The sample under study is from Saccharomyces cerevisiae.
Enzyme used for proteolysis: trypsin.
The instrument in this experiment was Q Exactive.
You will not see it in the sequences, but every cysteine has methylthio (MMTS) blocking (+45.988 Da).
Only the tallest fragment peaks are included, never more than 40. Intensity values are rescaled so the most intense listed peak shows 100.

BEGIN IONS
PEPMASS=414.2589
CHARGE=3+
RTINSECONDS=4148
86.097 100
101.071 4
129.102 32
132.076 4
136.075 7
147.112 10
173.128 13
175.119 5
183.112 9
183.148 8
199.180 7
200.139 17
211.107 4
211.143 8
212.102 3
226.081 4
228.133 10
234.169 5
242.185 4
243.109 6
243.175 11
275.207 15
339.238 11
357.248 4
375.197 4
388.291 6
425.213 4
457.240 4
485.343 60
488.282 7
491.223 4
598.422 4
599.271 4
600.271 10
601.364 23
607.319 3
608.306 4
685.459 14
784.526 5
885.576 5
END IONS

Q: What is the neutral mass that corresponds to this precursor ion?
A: Take the m/z, subtract 1.00728, multiply what remains by 3, and you get 1239.755 Da.

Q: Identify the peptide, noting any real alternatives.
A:
  LNQTVSIPLKK, 0.99

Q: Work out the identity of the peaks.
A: 86.097: imm L/I, 101.071: imm Q, 129.102: y(1)-H2O, 147.112: y(1), 183.148: internal IP-CO, 200.139: a(2), 211.107: b(2)-NH3, 211.143: internal IP, 228.133: b(2), 242.185: internal LK, 243.109: internal NQ, 243.175: y(4)^2, 275.207: y(2), 339.238: internal PLK, 388.291: y(3), 457.240: b(4), 485.343: y(4), 598.422: y(5), 685.459: y(6), 784.526: y(7), 885.576: y(8)

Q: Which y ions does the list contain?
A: y1, y2, y3, y4, y5, y6, y7 and y8.

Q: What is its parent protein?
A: Fe-S cluster assembly protein DRE2 (DRE2, P36152), residues 125 to 135.